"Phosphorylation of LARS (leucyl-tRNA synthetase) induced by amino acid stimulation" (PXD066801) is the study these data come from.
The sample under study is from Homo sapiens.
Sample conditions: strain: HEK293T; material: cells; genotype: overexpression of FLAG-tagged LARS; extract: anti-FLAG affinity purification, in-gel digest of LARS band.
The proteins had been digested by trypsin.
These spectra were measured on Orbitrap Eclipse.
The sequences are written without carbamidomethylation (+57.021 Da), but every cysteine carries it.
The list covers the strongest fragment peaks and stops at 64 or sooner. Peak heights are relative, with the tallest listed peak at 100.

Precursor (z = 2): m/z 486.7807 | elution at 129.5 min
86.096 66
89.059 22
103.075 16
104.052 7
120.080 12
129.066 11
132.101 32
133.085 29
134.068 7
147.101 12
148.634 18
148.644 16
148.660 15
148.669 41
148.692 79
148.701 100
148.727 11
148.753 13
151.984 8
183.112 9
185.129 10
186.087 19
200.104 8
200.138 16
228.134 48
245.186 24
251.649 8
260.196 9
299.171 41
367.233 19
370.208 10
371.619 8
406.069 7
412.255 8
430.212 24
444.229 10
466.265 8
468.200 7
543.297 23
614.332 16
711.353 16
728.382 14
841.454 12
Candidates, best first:
* AGVMALANLL, probability 99%
Mods: none; Intensity explained: 41%; Bonds covered: 7 of 9; Source protein: RNA transcription, translation and transport factor protein (RTRAF, Q9Y224); Protein positions: 132-141; Protein's organism: Homo sapiens; Measured neutral mass: 971.547 Da; Order taken from the database: A1-G2, M4-A5
Fragment annotation:
| m/z | ion |
|---|---|
| 86.096 | imm. L/I |
| 104.052 | imm. M |
| 129.066 | b2 |
| 132.101 | y1 |
| 200.138 | a3 |
| 228.134 | b3 |
| 245.186 | y2 |
| 299.171 | internal-LAN |
| 370.208 | internal-ALAN |
| 412.255 | y4-H2O |
| 430.212 | b5 |
| 543.297 | b6 |
| 614.332 | b7 |
| 711.353 | b8-NH3 |
| 728.382 | b8 |
| 841.454 | b9 |